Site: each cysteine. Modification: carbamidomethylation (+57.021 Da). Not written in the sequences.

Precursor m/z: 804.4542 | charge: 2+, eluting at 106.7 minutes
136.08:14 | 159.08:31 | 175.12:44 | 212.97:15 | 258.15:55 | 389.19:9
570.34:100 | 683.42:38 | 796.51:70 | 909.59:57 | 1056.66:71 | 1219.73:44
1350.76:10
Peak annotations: 570.34 [y5]; 1056.66 [y9]; 796.51 [y7]; 909.59 [y8]; 258.15 [b3]; 1219.73 [y10]; 175.12 [y1]; 683.42 [y6]; 159.08 [b2]; 136.08 [Y immonium]; 1350.76 [y11]; 389.19 [b4]
Candidates: {"TGVMYFILIPQAVR": "firm"}
Formula: C76H122N18O18S; Precursor error: +2.1 ppm; Bond coverage: 9 of 13; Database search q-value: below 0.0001; Precursor neutral mass: 1606.894 Da

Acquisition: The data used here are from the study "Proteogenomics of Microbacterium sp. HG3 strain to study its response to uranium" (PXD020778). The sample originates from Microbacterium sp. Digestion of the proteins employed trypsin. The spectra were recorded on Q Exactive HF.